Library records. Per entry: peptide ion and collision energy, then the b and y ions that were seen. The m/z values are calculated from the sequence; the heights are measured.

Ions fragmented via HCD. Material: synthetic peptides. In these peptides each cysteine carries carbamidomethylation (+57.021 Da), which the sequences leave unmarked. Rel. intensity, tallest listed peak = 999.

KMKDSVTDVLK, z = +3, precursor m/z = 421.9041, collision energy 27
147.113 340 <y1>
252.136 30 <b4 2+>
260.143 40 <b2>
260.197 190 <y2>
288.174 100 <y5 2+>
295.652 30 <b5 2+>
345.186 40 <b6 2+>
359.265 190 <y3>
388.238 40 <b3>
395.710 10 <b7 2+>
453.223 170 <b8 2+>
474.292 290 <y4>
503.265 80 <b4>
559.300 70 <b10 2+>
568.305 250 <y10 2+>
575.340 999 <y5>
590.297 60 <b5>
674.408 70 <y6>
689.365 50 <b6>
761.440 60 <y7>
876.467 100 <y8>
905.440 80 <b8>
1004.508 60 <b9>

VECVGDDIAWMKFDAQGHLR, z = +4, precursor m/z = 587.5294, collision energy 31
175.119 191 <y1>
229.118 629 <b2>
241.645 22 <y4 2+>
288.203 90 <y2>
305.675 22 <y5 2+>
341.193 79 <y6 2+>
389.149 337 <b3>
425.262 34 <y3>
463.568 67 <y11 3+>
472.241 123 <y8 2+>
482.283 270 <y4>
487.247 90 <y12 3+>
524.942 56 <y13 3+>
536.288 314 <y9 2+>
563.284 34 <y14 3+>
601.626 34 <y15 3+>
601.809 404 <y10 2+>
610.342 146 <y5>
620.633 101 <y16 3+>
681.379 281 <y6>
694.848 460 <y11 2+>
730.367 831 <y12 2+>
775.293 34 <b7>
786.909 191 <y13 2+>
796.406 281 <y7>
844.422 180 <y14 2+>
901.936 112 <y15 2+>
930.446 999 <y16 2+>
943.474 517 <y8>
979.981 135 <y17 2+>
1071.569 258 <y9>
1202.610 157 <y10>
1388.689 79 <y11>

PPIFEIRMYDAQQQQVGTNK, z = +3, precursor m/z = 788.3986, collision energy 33
147.113 470 <y1>
195.113 130 <b2>
261.156 609 <y2>
308.197 120 <b3>
362.203 130 <y3>
419.225 999 <y4>
518.293 639 <y5>
631.816 280 <b10 2+>
667.334 80 <b11 2+>
731.363 280 <b12 2+>
774.410 280 <y7>
795.393 360 <b13 2+>
859.422 420 <b14 2+>
890.444 280 <y15 2+>
902.469 100 <y8>
923.451 130 <b15 2+>
1028.500 789 <y17 2+>
1085.042 230 <y18 2+>
1101.565 330 <y10>
1133.568 669 <y19 2+>
1262.624 120 <b10>
1461.719 80 <b12>

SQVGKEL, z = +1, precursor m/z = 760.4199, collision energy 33
216.098 999 <b2>
261.145 40 <y2>
315.166 430 <b3>
372.188 130 <b4>
389.239 220 <y3>
446.261 390 <y4>
500.283 110 <b5>
545.329 280 <y5>
629.325 500 <b6>
673.388 20 <y6>

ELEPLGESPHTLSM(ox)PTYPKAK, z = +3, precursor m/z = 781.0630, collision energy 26
147.113 10 <y1>
218.150 10 <y2>
243.134 160 <b2>
372.177 80 <b3>
402.734 30 <y7 2+>
443.298 90 <y4>
606.361 20 <y5>
695.363 30 <y12 2+>
743.890 70 <y13 2+>
787.406 130 <y14 2+>
804.461 110 <y7>
851.927 50 <y15 2+>
880.438 430 <y16 2+>
936.980 100 <y17 2+>
985.506 999 <y18 2+>
1038.529 40 <y9>
1050.027 90 <y19 2+>
1151.613 20 <y10>
1252.661 20 <y11>
1486.772 20 <y13>

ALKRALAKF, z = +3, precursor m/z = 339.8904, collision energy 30
166.086 819 <y1>
183.113 20 <y3 2+>
185.128 170 <b2>
235.166 30 <b4 2+>
270.684 20 <b5 2+>
294.181 210 <y2>
313.223 290 <b3>
327.227 60 <b6 2+>
353.224 90 <y6 2+>
362.745 40 <b7 2+>
365.218 100 <y3>
417.271 759 <y7 2+>
426.793 80 <b8 2+>
469.325 290 <b4>
473.813 380 <y8 2+>
540.362 999 <b5>
653.446 679 <b6>
705.441 50 <y6>
724.483 230 <b7>

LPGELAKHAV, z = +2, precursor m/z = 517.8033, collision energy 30
118.086 20 <y1>
189.123 40 <y2>
211.144 60 <b2>
326.182 70 <y3>
397.208 60 <b4>
412.735 40 <y8 2+>
423.745 30 <b8 2+>
454.277 30 <y4>
459.264 100 <b9 2+>
461.261 999 <y9 2+>
510.292 20 <b5>
525.314 50 <y5>
638.398 40 <y6>
709.424 20 <b7>
767.441 20 <y7>
824.462 140 <y8>
921.515 80 <y9>

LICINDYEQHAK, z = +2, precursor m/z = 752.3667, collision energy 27
147.113 70 <y1>
218.150 80 <y2>
227.175 240 <b2>
355.209 140 <y3>
387.206 519 <b3>
483.267 110 <y4>
500.290 30 <b4>
502.725 10 <y8 2+>
559.267 30 <y9 2+>
612.310 120 <y5>
639.283 999 <y10 2+>
679.314 10 <b11 2+>
695.825 210 <y11 2+>
729.360 40 <b6>
775.373 180 <y6>
890.400 200 <y7>
1004.443 749 <y8>
1117.527 380 <y9>
1149.525 10 <b9>
1277.558 609 <y10>
1286.583 30 <b10>
1357.620 30 <b11>
1390.642 10 <y11>

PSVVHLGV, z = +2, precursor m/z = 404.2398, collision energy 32
118.086 330 <y1>
175.108 330 <y2>
185.092 420 <b2>
260.648 939 <b5 2+>
284.160 460 <b3>
288.192 120 <y3>
317.190 150 <b6 2+>
345.700 210 <b7 2+>
383.229 639 <b4>
425.251 969 <y4>
520.288 999 <b5>
524.319 280 <y5>
623.388 230 <y6>
633.372 50 <b6>
710.420 749 <y7>

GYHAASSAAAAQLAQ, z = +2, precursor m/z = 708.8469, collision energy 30
147.076 999 <y1>
218.114 709 <y2>
331.198 160 <y3>
358.151 80 <b3>
373.167 20 <b8 2+>
408.685 280 <b9 2+>
429.188 140 <b4>
444.204 929 <b10 2+>
459.256 60 <y4>
479.723 719 <b11 2+>
500.225 160 <b5>
530.293 30 <y5>
543.752 300 <b12 2+>
587.257 90 <b6>
600.294 200 <b13 2+>
635.812 40 <b14 2+>
674.289 70 <b7>
745.326 150 <b8>
816.363 529 <b9>
887.401 709 <b10>
958.438 490 <b11>
1086.496 519 <b12>
1199.580 230 <b13>
1270.617 180 <b14>

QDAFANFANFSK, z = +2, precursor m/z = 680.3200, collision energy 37
147.113 539 <y1>
234.145 969 <y2>
244.093 999 <b2>
315.130 889 <b3>
381.213 769 <y3>
414.206 40 <y7 2+>
462.198 50 <b4>
495.256 779 <y4>
523.259 50 <y9 2+>
566.293 729 <y5>
647.278 60 <b6>
713.362 559 <y6>
794.347 40 <b7>
827.405 539 <y7>
898.442 569 <y8>
1045.510 150 <y9>
1116.547 120 <y10>
1231.574 40 <y11>

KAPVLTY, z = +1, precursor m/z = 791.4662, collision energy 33
182.081 70 <y1>
200.139 90 <b2>
283.129 230 <y2>
297.192 30 <b3>
396.213 250 <y3>
396.261 250 <b4>
509.345 320 <b5>
592.334 999 <y5>
610.392 200 <b6>
663.371 160 <y6>

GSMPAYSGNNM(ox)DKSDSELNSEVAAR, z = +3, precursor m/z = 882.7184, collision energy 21
276.101 87 <b3>
317.193 87 <y3>
373.154 43 <b4>
444.191 87 <b5>
607.254 174 <b6>
632.336 130 <y6>
694.286 43 <b7>
746.379 174 <y7>
786.309 87 <b15 2+>
859.463 130 <y8>
894.346 87 <b17 2+>
948.424 43 <y17 2+>
950.888 87 <b18 2+>
976.934 217 <y18 2+>
988.506 43 <y9>
1020.450 565 <y19 2+>
1075.538 87 <y10>
1101.982 347 <y20 2+>
1137.501 174 <y21 2+>
1186.027 999 <y22 2+>